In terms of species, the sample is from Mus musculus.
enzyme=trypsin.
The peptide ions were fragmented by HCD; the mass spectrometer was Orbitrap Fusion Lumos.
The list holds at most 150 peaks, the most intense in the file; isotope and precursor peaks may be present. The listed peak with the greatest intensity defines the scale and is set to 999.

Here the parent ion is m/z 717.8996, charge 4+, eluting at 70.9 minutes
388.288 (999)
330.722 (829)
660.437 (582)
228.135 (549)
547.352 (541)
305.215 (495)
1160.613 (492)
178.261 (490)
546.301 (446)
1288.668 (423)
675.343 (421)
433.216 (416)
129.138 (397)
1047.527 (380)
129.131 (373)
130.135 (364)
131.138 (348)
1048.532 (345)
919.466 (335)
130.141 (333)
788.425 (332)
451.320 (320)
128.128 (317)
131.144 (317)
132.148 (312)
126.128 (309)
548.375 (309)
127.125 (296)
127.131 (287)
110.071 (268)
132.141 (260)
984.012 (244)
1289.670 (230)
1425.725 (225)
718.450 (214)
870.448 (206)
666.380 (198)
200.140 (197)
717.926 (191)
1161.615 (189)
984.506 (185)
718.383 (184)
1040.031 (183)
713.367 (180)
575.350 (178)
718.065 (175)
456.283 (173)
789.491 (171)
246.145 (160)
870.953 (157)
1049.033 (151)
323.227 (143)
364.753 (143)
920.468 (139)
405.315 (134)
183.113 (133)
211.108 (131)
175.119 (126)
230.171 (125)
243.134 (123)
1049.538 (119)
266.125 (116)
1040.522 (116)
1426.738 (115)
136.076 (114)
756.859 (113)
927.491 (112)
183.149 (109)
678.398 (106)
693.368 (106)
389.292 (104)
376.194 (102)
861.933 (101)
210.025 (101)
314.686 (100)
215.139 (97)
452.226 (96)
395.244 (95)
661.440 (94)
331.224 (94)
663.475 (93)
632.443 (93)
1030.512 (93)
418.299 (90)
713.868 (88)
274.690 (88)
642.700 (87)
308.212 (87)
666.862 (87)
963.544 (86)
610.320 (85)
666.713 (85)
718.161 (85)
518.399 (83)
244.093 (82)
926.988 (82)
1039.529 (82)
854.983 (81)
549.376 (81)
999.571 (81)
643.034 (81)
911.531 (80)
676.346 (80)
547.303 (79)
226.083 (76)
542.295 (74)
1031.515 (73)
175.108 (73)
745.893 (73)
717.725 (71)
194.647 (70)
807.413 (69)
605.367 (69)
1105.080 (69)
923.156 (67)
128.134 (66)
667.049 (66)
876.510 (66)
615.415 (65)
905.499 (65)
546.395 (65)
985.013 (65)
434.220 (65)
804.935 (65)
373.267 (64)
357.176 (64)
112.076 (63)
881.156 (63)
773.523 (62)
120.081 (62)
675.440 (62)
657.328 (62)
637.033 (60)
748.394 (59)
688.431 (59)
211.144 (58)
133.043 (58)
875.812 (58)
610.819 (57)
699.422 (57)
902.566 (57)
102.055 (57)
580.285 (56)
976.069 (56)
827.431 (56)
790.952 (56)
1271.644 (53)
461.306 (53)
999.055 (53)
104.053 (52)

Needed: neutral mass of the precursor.
2867.569 Da, which is the difference m/z − 1.00728 multiplied by 4.

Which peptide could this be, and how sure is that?
INK(tmtpro)IENISNLHQLQMLELGSNR (0.99)

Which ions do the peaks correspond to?
* 102.06 = imm. E
* 104.05 = imm. M
* 110.07 = imm. H
* 126.13 = tag reporter
* 127.13 = tag reporter
* 127.13 = tag reporter
* 128.13 = tag reporter
* 128.13 = tag reporter
* 129.13 = tag reporter
* 129.14 = tag reporter
* 130.14 = tag reporter
* 130.14 = tag reporter
* 131.14 = tag reporter
* 131.14 = tag reporter
* 132.14 = tag reporter
* 132.15 = tag reporter
* 175.12 = y1
* 200.14 = a2
* 211.11 = b2-NH3
* 215.14 = internal IE-CO
* 226.08 = internal EN-H2O
* 228.14 = b2
* 243.13 = internal IE
* 244.09 = internal EN
* 266.13 = internal HQ
* 305.22 = whole tag
* 330.72 = b3²⁺
* 331.22 = b3²⁺ isotope
* 357.18 = internal IEN
* 376.19 = y3
* 433.22 = y4
* 434.22 = y4 isotope
* 452.23 = internal SNLH
* 518.40 = internal K(tmtpro)I-CO
* 546.30 = y5
* 546.40 = internal K(tmtpro)I
* 547.30 = y5 isotope
* 547.35 = internal NK(tmtpro)
* 632.44 = a3
* 657.33 = y6-H2O
* 660.44 = b3
* 661.44 = b3 isotope
* 675.34 = y6
* 675.44 = internal K(tmtpro)IE
* 676.35 = y6 isotope
* 713.37 = y12²⁺
* 713.87 = y12²⁺ isotope
* 773.52 = b4
* 788.43 = y7
* 790.95 = b11²⁺
* 854.98 = b12²⁺
* 861.93 = y15-NH3²⁺
* 870.45 = y15²⁺
* 870.95 = y15²⁺ isotope
* 881.16 = y20³⁺
* 902.57 = b5
* 911.53 = b13²⁺
* 919.47 = y8
* 920.47 = y8 isotope
* 926.99 = y16²⁺
* 927.49 = y16²⁺ isotope
* 984.01 = y17²⁺
* 984.51 = y17²⁺ isotope
* 985.01 = y17²⁺ 2nd isotope
* 1039.53 = y18-H2O²⁺
* 1040.03 = y18-H2O²⁺ isotope
* 1047.53 = y9
* 1048.53 = y9 isotope
* 1049.54 = y9 2nd isotope
* 1105.08 = y19²⁺
* 1160.61 = y10
* 1161.62 = y10 isotope
* 1271.64 = y11-NH3
* 1288.67 = y11
* 1289.67 = y11 isotope
* 1425.73 = y12
* 1426.74 = y12 isotope

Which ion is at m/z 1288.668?
m/z 1288.668 is assigned as y11, that is, the last 11 residues (QLQMLELGSNR), charge 1+.

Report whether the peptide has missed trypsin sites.
missed=1; after K3.